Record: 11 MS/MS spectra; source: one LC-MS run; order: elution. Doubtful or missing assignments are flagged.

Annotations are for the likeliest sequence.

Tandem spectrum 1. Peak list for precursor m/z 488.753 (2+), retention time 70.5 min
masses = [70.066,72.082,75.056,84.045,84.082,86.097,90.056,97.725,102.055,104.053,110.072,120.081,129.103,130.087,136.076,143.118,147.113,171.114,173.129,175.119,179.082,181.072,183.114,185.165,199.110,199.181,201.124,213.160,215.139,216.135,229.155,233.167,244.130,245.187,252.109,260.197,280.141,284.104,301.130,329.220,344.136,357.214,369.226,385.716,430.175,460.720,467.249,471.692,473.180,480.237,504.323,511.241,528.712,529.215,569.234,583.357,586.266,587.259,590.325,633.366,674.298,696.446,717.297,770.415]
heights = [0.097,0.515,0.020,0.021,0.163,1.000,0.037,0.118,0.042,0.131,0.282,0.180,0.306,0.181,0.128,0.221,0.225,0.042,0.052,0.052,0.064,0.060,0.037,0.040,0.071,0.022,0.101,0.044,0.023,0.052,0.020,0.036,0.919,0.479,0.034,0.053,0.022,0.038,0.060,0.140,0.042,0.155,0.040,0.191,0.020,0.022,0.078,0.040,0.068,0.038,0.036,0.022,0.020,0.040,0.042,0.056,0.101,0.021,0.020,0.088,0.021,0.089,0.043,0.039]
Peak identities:
m/z 147.11: y1
m/z 260.20: y2
m/z 504.32: y4
m/z 633.37: y5
m/z 385.72: y6++
m/z 344.14: b2
m/z 473.18: b3
m/z 586.27: b4
m/z 717.30: b5
m/z 129.10: y1-H2O
m/z 130.09: y1-NH3
m/z 179.08: a1
m/z 480.24: precursor-NH3++
m/z 84.05: immonium E-H2O
m/z 84.08: immonium K-NH3
m/z 86.10: immonium L/I
m/z 102.06: immonium E
m/z 104.05: immonium M
m/z 110.07: immonium H
m/z 136.08: immonium Y
ID: (+43.01)-YHEIMIK, 90%
Monoisotopic mass: 975.4848 Da
Order taken from the database: none

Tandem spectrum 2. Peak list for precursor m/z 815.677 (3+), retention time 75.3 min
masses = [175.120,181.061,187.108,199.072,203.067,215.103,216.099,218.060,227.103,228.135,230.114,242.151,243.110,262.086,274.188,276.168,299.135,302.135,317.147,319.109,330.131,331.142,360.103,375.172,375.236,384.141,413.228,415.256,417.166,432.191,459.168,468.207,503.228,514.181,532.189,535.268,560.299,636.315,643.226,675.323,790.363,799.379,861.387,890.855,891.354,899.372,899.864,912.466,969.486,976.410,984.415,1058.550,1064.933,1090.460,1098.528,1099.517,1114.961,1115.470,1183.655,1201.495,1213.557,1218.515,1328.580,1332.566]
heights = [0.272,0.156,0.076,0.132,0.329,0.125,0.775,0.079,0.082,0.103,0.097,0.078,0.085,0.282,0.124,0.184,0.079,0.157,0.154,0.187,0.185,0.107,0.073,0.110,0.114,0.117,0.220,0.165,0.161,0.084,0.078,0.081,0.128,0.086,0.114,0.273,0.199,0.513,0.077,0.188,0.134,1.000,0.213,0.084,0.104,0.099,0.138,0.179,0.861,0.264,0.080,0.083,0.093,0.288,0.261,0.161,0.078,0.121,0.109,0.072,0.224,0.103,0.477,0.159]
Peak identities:
m/z 175.12: y1
m/z 276.17: y2
m/z 413.23: y3
m/z 560.30: y4
m/z 675.32: y5
m/z 861.39: y7
m/z 976.41: y8
m/z 1090.46: y9
m/z 1218.52: y10
m/z 1332.57: y11
m/z 899.37: y15++
m/z 984.42: y17++
m/z 1114.96: y19++
m/z 216.10: b2
m/z 317.15: b3
m/z 1201.50: y10-NH3
m/z 890.86: y15-NH3++
m/z 199.07: b2-NH3
m/z 299.14: b3-H2O
m/z 459.17: b4-H2O
m/z 319.11: internal TC(+57.02)G
m/z 331.14: internal C(+57.02)GL
m/z 432.19: internal TC(+57.02)GL
m/z 891.35: y15-NH3++ M+1
m/z 1115.47: y19++ M+1
ID: SQTC(+57.02)GLC(+57.02)GTFNQNDADDFHTR at M+1, 99%
Monoisotopic mass: 2442.9917 Da
Order taken from the database: S1-Q2, G5-L6, C7-F10, A15-D16

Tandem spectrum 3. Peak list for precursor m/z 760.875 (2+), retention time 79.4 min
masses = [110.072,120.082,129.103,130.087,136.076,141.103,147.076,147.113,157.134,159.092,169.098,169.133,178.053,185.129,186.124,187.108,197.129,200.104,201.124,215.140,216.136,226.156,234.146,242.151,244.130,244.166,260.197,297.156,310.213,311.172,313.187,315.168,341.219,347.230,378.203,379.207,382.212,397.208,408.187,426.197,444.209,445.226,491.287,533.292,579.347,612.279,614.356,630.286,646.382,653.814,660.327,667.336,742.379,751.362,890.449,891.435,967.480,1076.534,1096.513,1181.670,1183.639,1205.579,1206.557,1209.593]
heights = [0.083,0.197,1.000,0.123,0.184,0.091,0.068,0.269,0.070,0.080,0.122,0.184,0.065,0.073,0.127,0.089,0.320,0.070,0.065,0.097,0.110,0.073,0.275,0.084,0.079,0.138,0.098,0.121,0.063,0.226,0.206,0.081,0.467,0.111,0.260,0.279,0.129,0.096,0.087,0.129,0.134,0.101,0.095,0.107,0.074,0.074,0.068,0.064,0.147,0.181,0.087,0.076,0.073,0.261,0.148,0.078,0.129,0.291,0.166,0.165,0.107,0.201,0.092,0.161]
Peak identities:
m/z 147.11: y1
m/z 234.15: y2
m/z 347.23: y3
m/z 533.29: y5
m/z 646.38: y6
m/z 890.45: y8
m/z 1076.53: y9
m/z 1205.58: y10
m/z 667.34: y11++
m/z 315.17: b3
m/z 444.21: b4
m/z 630.29: b5
m/z 129.10: y1-H2O
m/z 130.09: y1-NH3
m/z 216.14: y2-H2O
m/z 297.16: b3-H2O
m/z 426.20: b4-H2O
m/z 612.28: b5-H2O
m/z 751.36: precursor-H2O++
m/z 159.09: immonium W
ID: EGKEWEDLGELSK at M+1, 99%
Monoisotopic mass: 1518.7202 Da
Order taken from the database: E1-G2, E6-D7, G9-E10

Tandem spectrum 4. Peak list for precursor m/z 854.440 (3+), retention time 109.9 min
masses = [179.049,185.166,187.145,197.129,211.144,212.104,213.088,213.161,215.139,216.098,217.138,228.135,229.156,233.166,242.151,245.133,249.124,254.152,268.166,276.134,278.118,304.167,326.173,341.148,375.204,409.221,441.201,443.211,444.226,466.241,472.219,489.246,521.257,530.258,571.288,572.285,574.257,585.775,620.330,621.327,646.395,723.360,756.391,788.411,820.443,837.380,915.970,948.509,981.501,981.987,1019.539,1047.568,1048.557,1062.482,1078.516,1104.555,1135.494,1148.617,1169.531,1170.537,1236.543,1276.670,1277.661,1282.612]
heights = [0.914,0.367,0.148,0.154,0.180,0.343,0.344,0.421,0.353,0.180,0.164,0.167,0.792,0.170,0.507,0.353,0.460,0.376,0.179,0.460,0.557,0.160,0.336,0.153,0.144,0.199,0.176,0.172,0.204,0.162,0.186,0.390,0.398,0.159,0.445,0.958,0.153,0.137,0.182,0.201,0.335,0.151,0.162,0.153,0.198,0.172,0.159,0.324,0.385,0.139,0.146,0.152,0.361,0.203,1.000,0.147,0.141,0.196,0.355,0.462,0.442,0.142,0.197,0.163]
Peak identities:
m/z 521.26: y5
m/z 620.33: y6
m/z 820.44: y8
m/z 948.51: y9
m/z 1047.57: y10
m/z 1148.62: y11
m/z 1276.67: y12
m/z 409.22: b4
m/z 572.29: b5
m/z 1169.53: b10
m/z 1282.61: b11
m/z 466.24: y9-NH3++
m/z 1170.54: b10 M+1
ID: HGTIYPNEQELQTVQSIVSASEK at M+3, 90%
Monoisotopic mass: 2557.2660 Da
Order taken from the database: H1-I4, P6-E10, S16-I17, S19-K23

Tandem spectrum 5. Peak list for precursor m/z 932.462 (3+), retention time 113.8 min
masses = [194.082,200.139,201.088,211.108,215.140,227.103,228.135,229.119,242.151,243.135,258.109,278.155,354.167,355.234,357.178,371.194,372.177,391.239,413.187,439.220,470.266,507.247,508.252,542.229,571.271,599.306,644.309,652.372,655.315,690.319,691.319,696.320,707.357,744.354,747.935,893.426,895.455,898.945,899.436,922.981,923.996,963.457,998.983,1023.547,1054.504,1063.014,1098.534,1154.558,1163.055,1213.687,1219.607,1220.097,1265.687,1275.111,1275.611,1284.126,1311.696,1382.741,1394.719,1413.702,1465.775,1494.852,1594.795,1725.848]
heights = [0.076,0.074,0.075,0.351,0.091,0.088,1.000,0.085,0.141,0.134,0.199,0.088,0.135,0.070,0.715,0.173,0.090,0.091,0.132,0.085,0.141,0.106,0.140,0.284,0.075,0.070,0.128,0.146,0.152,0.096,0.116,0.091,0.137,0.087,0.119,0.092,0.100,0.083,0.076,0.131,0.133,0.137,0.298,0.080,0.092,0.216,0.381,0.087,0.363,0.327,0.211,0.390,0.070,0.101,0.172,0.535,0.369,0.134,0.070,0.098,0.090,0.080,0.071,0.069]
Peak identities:
m/z 439.22: y3
m/z 696.32: y5
m/z 895.46: y7
m/z 1023.55: y8
m/z 1265.69: y10
m/z 1394.72: y11
m/z 1465.78: y12
m/z 1594.80: y13
m/z 1725.85: y14
m/z 898.95: y15++
m/z 963.46: y16++
m/z 998.98: y17++
m/z 1063.01: y18++
m/z 1098.53: y19++
m/z 1163.06: y20++
m/z 1219.61: y21++
m/z 1284.13: y22++
m/z 228.14: b2
m/z 357.18: b3
m/z 470.27: b4
m/z 599.31: b5
m/z 1054.50: y18-NH3++
m/z 1275.11: y22-H2O++
m/z 1275.61: y22-NH3++
m/z 211.11: b2-NH3
m/z 200.14: a2
m/z 201.09: internal EA
m/z 215.14: internal EL-CO
m/z 243.14: internal EL
m/z 258.11: internal QE
m/z 354.17: internal ELE-H2O
m/z 371.19: internal QEL
m/z 372.18: internal ELE
ID: VQELEAQAEAMEAELEKAKEQYEK at M+1, 99%
Monoisotopic mass: 2793.3379 Da
Order taken from the database: V1-Q2, L15-E16, A18-K19, E20-Q21, Y22-K24

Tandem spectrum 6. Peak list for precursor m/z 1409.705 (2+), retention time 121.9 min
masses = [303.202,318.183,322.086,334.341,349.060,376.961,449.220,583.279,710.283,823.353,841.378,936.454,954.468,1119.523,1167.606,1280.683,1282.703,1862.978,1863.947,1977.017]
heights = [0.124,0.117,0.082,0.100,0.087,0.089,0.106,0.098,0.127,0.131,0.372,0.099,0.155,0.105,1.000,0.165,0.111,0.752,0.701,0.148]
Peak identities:
m/z 303.20: y3
m/z 1167.61: y11
m/z 1280.68: y12
m/z 1863.95: y17
m/z 1977.02: y18
m/z 841.38: b8
m/z 954.47: b9
m/z 710.28: b7-H2O
m/z 823.35: b8-H2O
m/z 936.45: b9-H2O
m/z 318.18: internal GFL
ID: DTGSYGFLLPEDQ(+0.98)IIPTGHETLEGVK at M+1, 60%; another sequence or form, 40%

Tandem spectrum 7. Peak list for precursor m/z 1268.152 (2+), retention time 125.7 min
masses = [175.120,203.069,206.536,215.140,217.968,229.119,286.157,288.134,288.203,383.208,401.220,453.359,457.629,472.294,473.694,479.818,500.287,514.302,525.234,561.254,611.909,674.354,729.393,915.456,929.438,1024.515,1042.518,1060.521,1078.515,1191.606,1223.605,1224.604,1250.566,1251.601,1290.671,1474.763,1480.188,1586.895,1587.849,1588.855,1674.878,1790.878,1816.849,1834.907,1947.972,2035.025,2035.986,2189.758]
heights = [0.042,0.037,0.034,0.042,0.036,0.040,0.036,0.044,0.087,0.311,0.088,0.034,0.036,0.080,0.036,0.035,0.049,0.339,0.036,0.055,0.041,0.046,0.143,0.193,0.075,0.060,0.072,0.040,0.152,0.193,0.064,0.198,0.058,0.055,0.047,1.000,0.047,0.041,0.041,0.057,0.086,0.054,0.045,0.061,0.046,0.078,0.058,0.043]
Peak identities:
m/z 175.12: y1
m/z 288.20: y2
m/z 514.30: y4
m/z 729.39: y6
m/z 915.46: y8
m/z 1078.52: y9
m/z 1191.61: y10
m/z 1290.67: y11
m/z 1474.76: y13
m/z 1587.85: y14
m/z 1674.88: y15
m/z 1947.97: y18
m/z 2035.03: y19
m/z 215.14: b2
m/z 401.22: b3
m/z 500.29: b4
m/z 383.21: b3-H2O
m/z 929.44: b9-H2O
m/z 1042.52: b10-H2O
m/z 472.29: a4
m/z 203.07: internal DS
m/z 286.16: internal WV
m/z 288.13: internal TW
m/z 1588.86: y14 M+1
ID: ITWVSGTDSLPSVLYGESQPEIR at M+1, 99%
Monoisotopic mass: 2533.2700 Da
Order taken from the database: I1-T2, G6-D8, P11-S12, G16-E17, S18-Q19, P20-E21

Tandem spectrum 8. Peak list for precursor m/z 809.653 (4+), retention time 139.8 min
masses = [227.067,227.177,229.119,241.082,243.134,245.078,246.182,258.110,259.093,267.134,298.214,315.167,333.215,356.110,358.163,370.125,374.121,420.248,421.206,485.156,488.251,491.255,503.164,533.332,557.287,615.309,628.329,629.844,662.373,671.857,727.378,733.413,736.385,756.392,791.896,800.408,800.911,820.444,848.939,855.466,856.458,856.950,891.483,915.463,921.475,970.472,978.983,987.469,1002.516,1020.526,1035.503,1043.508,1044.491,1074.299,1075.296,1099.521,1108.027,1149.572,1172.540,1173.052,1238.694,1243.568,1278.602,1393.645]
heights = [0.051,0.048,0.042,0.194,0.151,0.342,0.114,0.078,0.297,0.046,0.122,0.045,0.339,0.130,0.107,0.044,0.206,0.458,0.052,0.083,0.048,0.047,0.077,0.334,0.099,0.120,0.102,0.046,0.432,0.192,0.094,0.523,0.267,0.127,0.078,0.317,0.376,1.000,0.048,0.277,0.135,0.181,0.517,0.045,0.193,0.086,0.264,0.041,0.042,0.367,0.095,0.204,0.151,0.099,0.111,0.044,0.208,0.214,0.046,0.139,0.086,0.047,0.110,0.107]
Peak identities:
m/z 246.18: y2
m/z 333.22: y3
m/z 420.25: y4
m/z 533.33: y5
m/z 662.37: y6
m/z 733.41: y7
m/z 820.44: y8
m/z 891.48: y9
m/z 1020.53: y10
m/z 1149.57: y11
m/z 1278.60: y12
m/z 1393.65: y13
m/z 315.17: b3
m/z 628.33: b6
m/z 756.39: b7
m/z 855.47: b8
m/z 615.31: b11++
m/z 671.86: b12++
m/z 736.39: b13++
m/z 491.26: b13+++
m/z 800.41: b14++
m/z 856.95: b15++
m/z 921.48: b16++
m/z 978.98: b17++
m/z 1043.51: b18++
m/z 1108.03: b19++
m/z 1172.54: b20++
m/z 1002.52: y10-H2O
m/z 727.38: b13-H2O++
m/z 791.90: b14-NH3++
m/z 970.47: b17-NH3++
m/z 1099.52: b19-NH3++
m/z 227.07: internal ED-H2O
m/z 229.12: internal DL
m/z 241.08: internal EE-H2O
m/z 243.13: internal LE
m/z 245.08: internal ED
m/z 258.11: internal EQ
m/z 259.09: internal EE
m/z 356.11: internal EDE-H2O
m/z 358.16: internal DLE
m/z 374.12: internal EDE
m/z 503.16: internal EDEE
m/z 800.91: b14++ M+1
ID: KADLEAQVKDMLEQLEDEEEASAELSSVK at M+1, 99%
Monoisotopic mass: 3233.5497 Da
Order taken from the database: K1-D3, L4-A6, K9-M11, V28-K29

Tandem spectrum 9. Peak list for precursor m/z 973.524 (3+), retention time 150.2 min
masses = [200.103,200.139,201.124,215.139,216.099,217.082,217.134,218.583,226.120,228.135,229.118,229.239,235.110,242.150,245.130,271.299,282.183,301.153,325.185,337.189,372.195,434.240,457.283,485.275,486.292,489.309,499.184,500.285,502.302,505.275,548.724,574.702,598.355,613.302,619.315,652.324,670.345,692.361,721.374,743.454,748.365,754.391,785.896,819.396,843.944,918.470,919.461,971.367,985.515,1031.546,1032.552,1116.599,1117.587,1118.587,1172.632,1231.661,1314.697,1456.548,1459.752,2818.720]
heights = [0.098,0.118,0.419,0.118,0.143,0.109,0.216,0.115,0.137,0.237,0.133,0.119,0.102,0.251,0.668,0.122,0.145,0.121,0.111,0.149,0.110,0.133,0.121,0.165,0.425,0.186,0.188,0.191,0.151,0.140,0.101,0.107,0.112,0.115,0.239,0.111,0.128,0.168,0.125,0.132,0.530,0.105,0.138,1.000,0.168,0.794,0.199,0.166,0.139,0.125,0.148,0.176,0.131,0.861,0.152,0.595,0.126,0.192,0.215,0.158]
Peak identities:
m/z 434.24: y4
m/z 505.28: y5
m/z 619.32: y6
m/z 748.37: y7
m/z 819.40: y8
m/z 918.47: y9
m/z 1031.55: y10
m/z 1118.59: y11
m/z 1231.66: y12
m/z 242.15: b2
m/z 502.30: b4
m/z 1116.60: b10
m/z 1459.75: b14
m/z 301.15: y6-H2O++
m/z 721.37: y14-NH3++
m/z 372.20: b3-NH3
m/z 485.28: b4-NH3
m/z 598.36: b5-NH3
m/z 200.10: internal AQ
m/z 200.14: internal QV-CO
m/z 201.12: internal IS
m/z 215.14: internal LT
m/z 216.10: internal NT
m/z 217.08: internal TD
m/z 228.14: internal QV
m/z 229.12: internal EV
m/z 1032.55: y10 M+1
ID: QLFLLTDGEVGNTAQVISLVAENASTAR at M+1, 90%
Monoisotopic mass: 2916.5193 Da
Order taken from the database: Q1-L2, F3-L4, L5-V10, G11-A14, Q15-V16, S25-R28

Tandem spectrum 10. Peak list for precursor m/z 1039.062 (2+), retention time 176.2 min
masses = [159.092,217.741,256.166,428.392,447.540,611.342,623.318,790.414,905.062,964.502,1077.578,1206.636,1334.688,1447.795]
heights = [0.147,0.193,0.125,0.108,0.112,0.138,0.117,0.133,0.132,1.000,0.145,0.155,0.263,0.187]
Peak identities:
m/z 623.32: y5
m/z 964.50: y8
m/z 1077.58: y9
m/z 1334.69: y11
m/z 611.34: b6-H2O
ID: SVIESLLEQIPLMFAETR at M+1, 60%; another sequence or form, 40%

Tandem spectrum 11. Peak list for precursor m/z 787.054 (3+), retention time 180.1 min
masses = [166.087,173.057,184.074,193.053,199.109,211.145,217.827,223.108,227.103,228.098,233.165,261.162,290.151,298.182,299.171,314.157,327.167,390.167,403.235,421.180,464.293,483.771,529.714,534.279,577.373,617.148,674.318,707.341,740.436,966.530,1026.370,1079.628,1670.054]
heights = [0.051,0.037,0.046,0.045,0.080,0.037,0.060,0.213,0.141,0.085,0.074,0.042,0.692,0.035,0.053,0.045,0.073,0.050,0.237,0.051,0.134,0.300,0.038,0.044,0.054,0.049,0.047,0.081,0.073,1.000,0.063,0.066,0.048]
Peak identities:
m/z 464.29: y4
m/z 577.37: y5
m/z 740.44: y6
m/z 966.53: y8
m/z 483.77: y8++
m/z 1079.63: y9
m/z 290.15: b2
m/z 403.24: b3
m/z 534.28: b4
m/z 199.11: internal PE-CO
m/z 211.15: internal IP
m/z 227.10: internal PE
m/z 233.17: internal FI-CO
m/z 261.16: internal FI
m/z 390.17: internal PEY
m/z 707.34: internal PEYLGF
ID: (+43.01)-VFIMDNC(+57.02)EDLIPEYLGFIK, 40%; another sequence or form, 60%

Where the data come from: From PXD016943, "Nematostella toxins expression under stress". Organism(s): Nematostella vectensis. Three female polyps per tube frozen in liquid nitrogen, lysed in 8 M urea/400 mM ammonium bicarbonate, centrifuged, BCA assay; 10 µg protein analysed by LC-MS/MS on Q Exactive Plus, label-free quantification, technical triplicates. Recorded for this sample: material: whole polyps (3 females pooled); strain: North Carolina population; treatment: control (20 °C, normal conditions). Protease: trypsin. Method used for fragmentation: HCD.